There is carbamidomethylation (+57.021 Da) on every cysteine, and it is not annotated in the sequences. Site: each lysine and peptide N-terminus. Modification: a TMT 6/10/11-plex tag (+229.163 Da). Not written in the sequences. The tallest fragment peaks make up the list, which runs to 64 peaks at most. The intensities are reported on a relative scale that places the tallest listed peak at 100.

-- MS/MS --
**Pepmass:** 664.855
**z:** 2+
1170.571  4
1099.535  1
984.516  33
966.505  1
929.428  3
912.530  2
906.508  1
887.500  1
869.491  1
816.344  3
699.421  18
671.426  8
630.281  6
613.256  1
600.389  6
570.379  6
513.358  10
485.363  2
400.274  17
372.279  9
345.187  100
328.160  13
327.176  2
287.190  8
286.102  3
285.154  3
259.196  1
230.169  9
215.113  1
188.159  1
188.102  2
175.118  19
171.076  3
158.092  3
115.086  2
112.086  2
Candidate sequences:
1) GILGDVGAP(ox)GMP, probability 45%
2) GILGDVGAPGM(ox)P, probability 10%
The doubt is over which residue is modified.
Ions assigned, assuming the first: y(10) 929.428 | b(1) 287.190 | b(2) 400.274 | b(3) 513.358 | b(4) 570.379 | b(8) 912.530 | a(1) 259.196 | a(2) 372.279 | a(3) 485.363 | tag ion 230.169

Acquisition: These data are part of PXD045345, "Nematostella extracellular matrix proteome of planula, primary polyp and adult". Taxonomy: Nematostella vectensis. The proteins underwent trypsin digestion. Mass spectrometer used: Q Exactive.